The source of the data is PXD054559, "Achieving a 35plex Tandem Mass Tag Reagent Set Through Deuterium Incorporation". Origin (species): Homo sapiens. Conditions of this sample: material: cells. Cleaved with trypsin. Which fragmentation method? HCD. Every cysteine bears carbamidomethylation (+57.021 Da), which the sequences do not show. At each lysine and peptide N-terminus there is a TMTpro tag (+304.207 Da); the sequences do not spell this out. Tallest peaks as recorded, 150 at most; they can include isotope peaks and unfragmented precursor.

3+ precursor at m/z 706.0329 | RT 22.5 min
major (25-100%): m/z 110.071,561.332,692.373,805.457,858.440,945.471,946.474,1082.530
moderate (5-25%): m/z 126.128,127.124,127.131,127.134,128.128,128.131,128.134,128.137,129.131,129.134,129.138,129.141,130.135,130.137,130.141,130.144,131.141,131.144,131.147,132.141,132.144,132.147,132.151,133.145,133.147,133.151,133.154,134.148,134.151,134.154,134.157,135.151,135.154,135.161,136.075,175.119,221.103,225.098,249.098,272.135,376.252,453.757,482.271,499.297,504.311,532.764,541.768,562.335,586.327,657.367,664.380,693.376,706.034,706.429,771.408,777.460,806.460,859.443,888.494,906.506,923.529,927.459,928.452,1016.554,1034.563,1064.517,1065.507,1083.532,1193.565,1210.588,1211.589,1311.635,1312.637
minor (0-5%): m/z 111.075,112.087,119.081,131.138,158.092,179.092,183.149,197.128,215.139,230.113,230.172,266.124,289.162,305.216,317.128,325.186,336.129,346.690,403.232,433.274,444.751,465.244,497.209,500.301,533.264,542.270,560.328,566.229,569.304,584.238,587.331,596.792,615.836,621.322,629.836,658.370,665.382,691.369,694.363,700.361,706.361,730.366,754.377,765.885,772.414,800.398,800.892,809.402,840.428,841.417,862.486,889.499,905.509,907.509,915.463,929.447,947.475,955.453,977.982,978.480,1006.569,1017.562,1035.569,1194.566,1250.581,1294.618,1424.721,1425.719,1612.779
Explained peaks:
175.12  y1+
289.16  y2+
499.30  y4+
586.33  y5+
657.37  y6+
771.41  y7+
858.44  y8+
945.47  y9+
1082.53  y10+
541.77  y10++
1210.59  y11+
1311.64  y12+
1424.72  y13+
1612.78  y15+
376.25  b1+
433.27  b2+
504.31  b3+
561.33  b4+
692.37  b5+
805.46  b6+
906.51  b7+
1034.56  b8+
629.84  b10++
730.37  b12++
765.89  b13++
809.40  b14++
158.09  y1-NH3+
272.14  y2-NH3+
482.27  y4-NH3+
569.30  y5-NH3+
754.38  y7-NH3+
840.43  y8-H2O+
841.42  y8-NH3+
927.46  y9-H2O+
928.45  y9-NH3+
1064.52  y10-H2O+
1065.51  y10-NH3+
532.76  y10-H2O++
1193.57  y11-NH3+
596.79  y11-H2O++
1294.62  y12-NH3+
888.49  b7-H2O+
1016.55  b8-H2O+
621.32  b10-NH3++
800.40  b14-H2O++
664.38  a5+
777.46  a6+
1006.57  a8+
700.36  p-NH3+++
706.03  p+++
197.13  internal IT-H2O
215.14  internal IT
225.10  internal HS
230.11  internal TQ
266.12  internal QH
317.13  internal GAGM
325.19  internal PIN
110.07  imm H
112.09  imm R-NH3
305.22  whole tag
126.13  reporter ion
127.12  reporter ion
127.13  reporter ion
127.13  reporter ion
128.13  reporter ion
128.13  reporter ion
128.13  reporter ion
128.14  reporter ion
129.13  reporter ion
129.13  reporter ion
129.14  reporter ion
129.14  reporter ion
130.14  reporter ion
130.14  reporter ion
130.14  reporter ion
130.14  reporter ion
131.14  reporter ion
131.14  reporter ion
131.14  reporter ion
131.15  reporter ion
132.14  reporter ion
132.14  reporter ion
132.15  reporter ion
132.15  reporter ion
133.15  reporter ion
133.15  reporter ion
133.15  reporter ion
133.15  reporter ion
134.15  reporter ion
134.15  reporter ion
134.15  reporter ion
134.16  reporter ion
135.15  reporter ion
135.15  reporter ion
135.16  reporter ion
111.08  imm H 13C
500.30  y4+ 13C
533.26  y10-H2O++ 13C
542.27  y10++ 13C
562.34  b4+ 13C
587.33  y5+ 13C
658.37  y6+ 13C
665.38  a5+ 13C
693.38  b5+ 13C
772.41  y7+ 13C
806.46  b6+ 13C
859.44  y8+ 13C
889.50  b7-H2O+ 13C
907.51  b7+ 13C
946.47  y9+ 13C
947.48  y9+ 13C2
1017.56  b8-H2O+ 13C
1035.57  b8+ 13C
1083.53  y10+ 13C
1194.57  y11-NH3+ 13C
1211.59  y11+ 13C
1312.64  y12+ 13C
1425.72  y13+ 13C
Proposed peptide: AGAGMITQHSSNASPINR
Estimated probability: 99%
Chemical formula: C81[13C]7H147N27[15N]2O29S; Calculated mass: 2115.0816 Da; Share of listed intensity explained: 91%; Bond coverage: 16 of 17; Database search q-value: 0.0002; Observed mass: 2115.077 Da; Order taken from the database: P15-I16